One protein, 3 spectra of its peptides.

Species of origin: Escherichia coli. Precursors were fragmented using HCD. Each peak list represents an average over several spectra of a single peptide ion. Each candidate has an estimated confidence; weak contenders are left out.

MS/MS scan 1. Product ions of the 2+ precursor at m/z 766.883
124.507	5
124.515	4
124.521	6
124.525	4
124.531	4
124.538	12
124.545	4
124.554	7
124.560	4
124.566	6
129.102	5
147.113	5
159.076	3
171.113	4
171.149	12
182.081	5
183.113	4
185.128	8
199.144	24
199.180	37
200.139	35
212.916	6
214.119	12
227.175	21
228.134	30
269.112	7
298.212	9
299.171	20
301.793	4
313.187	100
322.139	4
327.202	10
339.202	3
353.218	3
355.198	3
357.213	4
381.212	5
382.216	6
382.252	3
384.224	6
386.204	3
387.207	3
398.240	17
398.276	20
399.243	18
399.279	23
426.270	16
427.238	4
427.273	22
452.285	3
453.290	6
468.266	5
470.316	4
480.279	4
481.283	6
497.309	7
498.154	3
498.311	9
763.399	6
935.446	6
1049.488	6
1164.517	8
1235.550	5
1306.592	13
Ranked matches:
- IIAADNGDAWVEV(diox)K | 0.99
Peak identities:
124.507	5	?
124.515	4	?
124.521	6	?
124.525	4	?
124.531	4	?
124.538	12	?
124.545	4	?
124.554	7	?
124.560	4	?
124.566	6	?
129.102	5	y1-H2O
147.113	5	y1
159.076	3	?
171.113	4	?
171.149	12	?
182.081	5	?
183.113	4	?
185.128	8	?
199.144	24	?
199.180	37	a2
200.139	35	?
212.916	6	?
214.119	12	?
227.175	21	b2
228.134	30	?
269.112	7	?
298.212	9	b3
299.171	20	?
301.793	4	?
313.187	100	?
322.139	4	?
327.202	10	?
339.202	3	?
353.218	3	?
355.198	3	?
357.213	4	?
381.212	5	?
382.216	6	?
382.252	3	?
384.224	6	?
386.204	3	?
387.207	3	?
398.240	17	?
398.276	20	?
399.243	18	?
399.279	23	?
426.270	16	?
427.238	4	?
427.273	22	?
452.285	3	?
453.290	6	?
468.266	5	?
470.316	4	?
480.279	4	?
481.283	6	?
497.309	7	?
498.154	3	?
498.311	9	?
763.399	6	y6
935.446	6	y8
1049.488	6	y9
1164.517	8	y10
1235.550	5	y11
1306.592	13	y12

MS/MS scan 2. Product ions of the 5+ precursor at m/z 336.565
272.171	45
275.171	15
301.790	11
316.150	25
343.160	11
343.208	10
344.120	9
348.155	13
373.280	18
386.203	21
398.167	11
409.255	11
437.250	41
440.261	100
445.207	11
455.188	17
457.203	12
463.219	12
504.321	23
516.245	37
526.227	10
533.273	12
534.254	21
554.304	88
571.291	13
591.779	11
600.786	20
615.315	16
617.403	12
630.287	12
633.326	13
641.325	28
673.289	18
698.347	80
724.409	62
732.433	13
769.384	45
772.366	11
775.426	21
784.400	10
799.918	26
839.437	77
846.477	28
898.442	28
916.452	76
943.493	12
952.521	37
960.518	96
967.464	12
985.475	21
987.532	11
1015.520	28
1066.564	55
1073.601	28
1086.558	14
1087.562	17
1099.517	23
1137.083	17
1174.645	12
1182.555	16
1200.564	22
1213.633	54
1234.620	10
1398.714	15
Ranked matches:
- S(ph)LGQFNLDGINPAPR | 0.99
Peak identities:
272.171	45	y2
275.171	15	?
301.790	11	?
316.150	25	?
343.160	11	int. NLD
343.208	10	y3
344.120	9	?
348.155	13	?
373.280	18	?
386.203	21	?
398.167	11	?
409.255	11	?
437.250	41	?
440.261	100	y4
445.207	11	?
455.188	17	?
457.203	12	?
463.219	12	?
504.321	23	?
516.245	37	?
526.227	10	?
533.273	12	?
534.254	21	?
554.304	88	y5
571.291	13	?
591.779	11	?
600.786	20	?
615.315	16	?
617.403	12	?
630.287	12	?
633.326	13	?
641.325	28	?
673.289	18	?
698.347	80	?
724.409	62	y7
732.433	13	?
769.384	45	?
772.366	11	?
775.426	21	?
784.400	10	?
799.918	26	?
839.437	77	y8
846.477	28	?
898.442	28	?
916.452	76	?
943.493	12	?
952.521	37	y9
960.518	96	?
967.464	12	?
985.475	21	?
987.532	11	?
1015.520	28	?
1066.564	55	y10
1073.601	28	?
1086.558	14	?
1087.562	17	?
1099.517	23	?
1137.083	17	?
1174.645	12	?
1182.555	16	?
1200.564	22	?
1213.633	54	y11
1234.620	10	?
1398.714	15	y13

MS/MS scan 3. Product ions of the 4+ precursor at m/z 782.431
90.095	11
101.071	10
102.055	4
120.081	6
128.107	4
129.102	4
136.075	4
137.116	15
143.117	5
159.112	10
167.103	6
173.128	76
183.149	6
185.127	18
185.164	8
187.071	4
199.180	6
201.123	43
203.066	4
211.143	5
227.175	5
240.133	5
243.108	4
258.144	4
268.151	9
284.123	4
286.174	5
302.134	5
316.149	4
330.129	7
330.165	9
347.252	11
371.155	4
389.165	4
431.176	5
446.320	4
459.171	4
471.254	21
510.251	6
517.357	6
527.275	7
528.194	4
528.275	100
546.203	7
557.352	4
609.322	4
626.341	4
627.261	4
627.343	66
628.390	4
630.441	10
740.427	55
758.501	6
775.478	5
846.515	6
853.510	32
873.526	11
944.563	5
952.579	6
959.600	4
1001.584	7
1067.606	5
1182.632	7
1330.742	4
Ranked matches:
- SIEPLK(+8)VALQDAGLSVSDIDDVILVGGQTR(+10) | 0.99
Peak identities:
90.095	11	?
101.071	10	imm Q
102.055	4	imm E
120.081	6	?
128.107	4	?
129.102	4	?
136.075	4	?
137.116	15	?
143.117	5	?
159.112	10	?
167.103	6	?
173.128	76	a2
183.149	6	int. PL-CO
185.127	18	y1
185.164	8	?
187.071	4	int. DA
199.180	6	int. IL-CO
201.123	43	b2
203.066	4	int. SD
211.143	5	int. PL
227.175	5	int. IL
240.133	5	int. GLS-H2O
243.108	4	int. GGQ
258.144	4	int. GLS
268.151	9	?
284.123	4	int. VSD-H2O
286.174	5	y2
302.134	5	int. VSD
316.149	4	int. SDI
330.129	7	int. DDV
330.165	9	b3
347.252	11	int. PLK(+8)
371.155	4	?
389.165	4	int. SVSD
431.176	5	int. SDID
446.320	4	int. PLK(+8)V
459.171	4	int. DIDD
471.254	21	y4
510.251	6	?
517.357	6	int. PLK(+8)VA
527.275	7	?
528.194	4	?
528.275	100	y5
546.203	7	?
557.352	4	?
609.322	4	?
626.341	4	?
627.261	4	?
627.343	66	y6
628.390	4	?
630.441	10	int. PLK(+8)VAL
740.427	55	y7
758.501	6	?
775.478	5	b7
846.515	6	b8
853.510	32	y8
873.526	11	?
944.563	5	?
952.579	6	y9
959.600	4	b9
1001.584	7	?
1067.606	5	y10
1182.632	7	y11
1330.742	4	b13

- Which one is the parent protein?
  Chaperone protein DnaK (dnaK, P0A6Y8).

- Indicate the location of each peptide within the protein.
  IIAADNGDAWVEVK (93-106), SIEPLKVALQDAGLSVSDIDDVILVGGQTR (316-345), SLGQFNLDGINPAPR (453-467).

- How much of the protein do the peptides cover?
  A total of 59 of 638 residues (9%).